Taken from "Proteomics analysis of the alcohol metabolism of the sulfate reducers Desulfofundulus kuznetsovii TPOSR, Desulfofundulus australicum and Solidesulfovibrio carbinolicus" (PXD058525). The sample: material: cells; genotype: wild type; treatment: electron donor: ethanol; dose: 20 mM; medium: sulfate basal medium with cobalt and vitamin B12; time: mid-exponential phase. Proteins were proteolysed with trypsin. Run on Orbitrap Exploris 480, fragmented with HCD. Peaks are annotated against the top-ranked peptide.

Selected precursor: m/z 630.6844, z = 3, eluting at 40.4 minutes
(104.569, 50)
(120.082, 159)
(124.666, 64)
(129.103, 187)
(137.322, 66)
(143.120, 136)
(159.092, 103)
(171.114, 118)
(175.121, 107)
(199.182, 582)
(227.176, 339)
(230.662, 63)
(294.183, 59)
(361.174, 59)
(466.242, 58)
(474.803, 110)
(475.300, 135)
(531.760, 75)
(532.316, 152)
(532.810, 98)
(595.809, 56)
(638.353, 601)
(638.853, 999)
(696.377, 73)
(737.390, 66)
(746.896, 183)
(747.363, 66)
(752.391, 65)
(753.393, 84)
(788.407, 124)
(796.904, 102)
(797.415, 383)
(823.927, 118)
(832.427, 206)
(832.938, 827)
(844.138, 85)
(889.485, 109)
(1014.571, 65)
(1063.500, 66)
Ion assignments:
- y1 +R, 175.121
- y7(2+), 474.803
- y8(2+) +D, 532.316
- y10(2+) +PD, 638.353
- y13(2+) +TTD, 796.904
- y14(2+) +A, 832.427
- b2 +LL, 227.176
- y12-H2O(2+), 737.390
- y13-NH3(2+), 788.407
- y14-NH3(2+), 823.927
- a2, 199.182
- immonium F, 120.082
Candidates, best first:
* LLATTDPDDLFLMLRR	probable, 90%
Molecular formula: C84H140N22O25S
Mass error: +12.3 ppm
Neutral mass: 1889.031 Da
Residues whose order the peaks leave open: T4-D6, P7-D8, L10-R15